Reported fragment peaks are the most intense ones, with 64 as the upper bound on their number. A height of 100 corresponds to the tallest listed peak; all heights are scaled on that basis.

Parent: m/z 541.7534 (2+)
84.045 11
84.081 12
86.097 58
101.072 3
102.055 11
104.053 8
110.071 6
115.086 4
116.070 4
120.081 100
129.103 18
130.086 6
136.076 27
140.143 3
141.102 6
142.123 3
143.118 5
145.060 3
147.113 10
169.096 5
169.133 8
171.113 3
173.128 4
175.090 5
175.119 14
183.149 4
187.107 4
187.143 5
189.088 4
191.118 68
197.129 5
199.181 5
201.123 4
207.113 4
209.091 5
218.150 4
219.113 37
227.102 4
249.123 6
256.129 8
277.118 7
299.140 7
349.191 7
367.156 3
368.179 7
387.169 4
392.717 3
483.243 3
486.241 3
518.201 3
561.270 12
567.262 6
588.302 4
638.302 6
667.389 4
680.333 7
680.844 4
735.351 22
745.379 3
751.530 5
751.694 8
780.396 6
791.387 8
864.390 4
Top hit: AFEPASMMAK
How sure: secure
Could also be: nothing close
PTMs: none | Molecular formula: C47H75N11O14S2 | Precursor error: -1.3 ppm | Intensity explained: 60% | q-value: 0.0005
Ion assignments:
84.045 11 immonium E-H2O
84.081 12 immonium K-NH3
86.097 58 ?
101.072 3 ?
102.055 11 immonium E
104.053 8 immonium M
110.071 6 ?
115.086 4 ?
116.070 4 ?
120.081 100 immonium F
129.103 18 y1-H2O
130.086 6 y1-NH3
136.076 27 ?
140.143 3 ?
141.102 6 internal PA-CO
142.123 3 ?
143.118 5 ?
145.060 3 ?
147.113 10 y1
169.096 5 internal PA
169.133 8 ?
171.113 3 ?
173.128 4 ?
175.090 5 ?
175.119 14 ?
183.149 4 ?
187.107 4 ?
187.143 5 ?
189.088 4 ?
191.118 68 a2
197.129 5 ?
199.181 5 ?
201.123 4 y2-NH3
207.113 4 ?
209.091 5 internal EP-H2O
218.150 4 y2
219.113 37 b2
227.102 4 internal EP
249.123 6 internal FE-CO
256.129 8 internal PAS
277.118 7 internal FE
299.140 7 ?
349.191 7 y3
367.156 3 ?
368.179 7 y7++
387.169 4 internal PASM
392.717 3 ?
483.243 3 ?
486.241 3 ?
518.201 3 ?
561.270 12 ?
567.262 6 y5
588.302 4 ?
638.302 6 y6
667.389 4 ?
680.333 7 ?
680.844 4 ?
735.351 22 y7
745.379 3 ?
751.530 5 ?
751.694 8 ?
780.396 6 ?
791.387 8 ?
864.390 4 y8

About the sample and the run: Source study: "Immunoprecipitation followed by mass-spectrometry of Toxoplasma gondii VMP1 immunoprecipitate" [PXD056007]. Sampled organism(s): Toxoplasma gondii RH. The sample: strain: RH TIR1; material: tachyzoites grown in human foreskin fibroblasts; genotype: parental (RHTIR1); treatment: no auxin (IAA); time: 48 h post-infection; extract: anti-HA immunoprecipitate. The digestion used trypsin. Which instrument and fragmentation? Q Exactive HF and HCD.